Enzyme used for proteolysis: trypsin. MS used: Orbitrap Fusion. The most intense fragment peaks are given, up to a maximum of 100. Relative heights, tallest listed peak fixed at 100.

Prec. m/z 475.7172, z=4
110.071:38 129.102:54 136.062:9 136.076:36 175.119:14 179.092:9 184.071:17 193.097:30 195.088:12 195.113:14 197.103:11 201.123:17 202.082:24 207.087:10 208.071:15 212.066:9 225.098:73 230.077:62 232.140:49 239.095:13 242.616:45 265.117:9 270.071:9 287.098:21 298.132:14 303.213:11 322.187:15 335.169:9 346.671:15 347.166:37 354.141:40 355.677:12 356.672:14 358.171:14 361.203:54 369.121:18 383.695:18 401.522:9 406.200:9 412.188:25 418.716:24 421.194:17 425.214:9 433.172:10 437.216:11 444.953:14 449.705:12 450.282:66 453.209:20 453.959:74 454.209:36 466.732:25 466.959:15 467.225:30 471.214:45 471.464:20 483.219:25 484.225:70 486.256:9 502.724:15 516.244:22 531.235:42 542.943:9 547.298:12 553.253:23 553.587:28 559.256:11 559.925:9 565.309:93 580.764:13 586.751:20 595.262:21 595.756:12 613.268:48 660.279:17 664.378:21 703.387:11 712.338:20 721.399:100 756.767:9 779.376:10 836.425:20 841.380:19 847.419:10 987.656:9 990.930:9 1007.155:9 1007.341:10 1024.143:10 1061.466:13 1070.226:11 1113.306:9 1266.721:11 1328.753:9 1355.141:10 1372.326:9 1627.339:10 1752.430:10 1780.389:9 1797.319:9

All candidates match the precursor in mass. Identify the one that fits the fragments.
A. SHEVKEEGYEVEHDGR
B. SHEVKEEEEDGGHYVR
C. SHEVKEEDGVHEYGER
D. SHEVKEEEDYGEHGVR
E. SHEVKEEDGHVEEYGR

A, sequence SHEVKEEGYEVEHDGR.

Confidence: very strong, 99%
Peak annotations: 175.119 y1 +R | 232.140 y2 +G | 347.166 y3 +D | 484.225 y4 +H | 242.616 y4^2+ | 613.268 y5 +E | 712.338 y6 +V | 356.672 y6^2+ | 841.380 y7 +E | 421.194 y7^2+ | 502.724 y8^2+ +Y | 1061.466 y9 +G | 531.235 y9^2+ | 595.756 y10^2+ +E | 660.279 y11^2+ +E | 483.219 y12^3+ +K | 516.244 y13^3+ +V | 559.256 y14^3+ +E | 453.959 y15^4+ +H | 225.098 b2 +SH | 354.141 b3 +E | 453.209 b4 +V | 355.677 b6^2+ +KE | 595.262 y5-18 | 298.132 y5-18^2+ | 412.188 y7-18^2+ | 586.751 y10-18^2+ | 207.087 b2-18 | 346.671 b6-18^2+ | 197.103 a2 | 425.214 a4 | 471.214 precursor-18^4+ | 471.464 precursor-17^4+ | 486.256 internal EVKE | 110.071 H immonium | 136.076 Y immonium | 454.209 y15^4+ M+1